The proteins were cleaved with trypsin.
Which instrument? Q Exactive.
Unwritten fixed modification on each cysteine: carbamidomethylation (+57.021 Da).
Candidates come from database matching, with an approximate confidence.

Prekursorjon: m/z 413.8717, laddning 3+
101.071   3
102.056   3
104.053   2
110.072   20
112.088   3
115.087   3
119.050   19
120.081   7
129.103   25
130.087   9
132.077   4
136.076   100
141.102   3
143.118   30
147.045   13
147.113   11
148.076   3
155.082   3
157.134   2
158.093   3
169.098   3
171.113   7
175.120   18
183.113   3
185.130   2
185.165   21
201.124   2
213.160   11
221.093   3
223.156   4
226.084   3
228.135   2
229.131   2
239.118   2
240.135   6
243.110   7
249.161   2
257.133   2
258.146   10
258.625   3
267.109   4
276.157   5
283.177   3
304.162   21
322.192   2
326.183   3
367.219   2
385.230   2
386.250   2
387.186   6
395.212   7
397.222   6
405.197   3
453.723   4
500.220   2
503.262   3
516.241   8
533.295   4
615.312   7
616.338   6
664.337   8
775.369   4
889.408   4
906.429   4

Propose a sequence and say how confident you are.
{"YGLNQMKEEK": "high"}

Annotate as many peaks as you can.
y1 +K 147.113; y2 +E 276.157; y3 +E 405.197; y4 +K 533.295; y5 +M 664.337; y7 +NQ 906.429; y7^2 453.723; b2 +YG 221.093; y1-18 129.103; y1-17 130.087; y2-18 258.146; y3-18 387.186; y6-17 775.369; y7-17 889.408; imm Q 101.071; imm E 102.056; imm M 104.053; imm Y 136.076

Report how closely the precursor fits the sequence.
Theory gives m/z 413.8728; the error is then -2.6 ppm.

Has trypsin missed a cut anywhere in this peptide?
The enzyme failed to cut after K7, giving a count of 1.

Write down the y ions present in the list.
y1, y2, y3, y4, y5 and y7.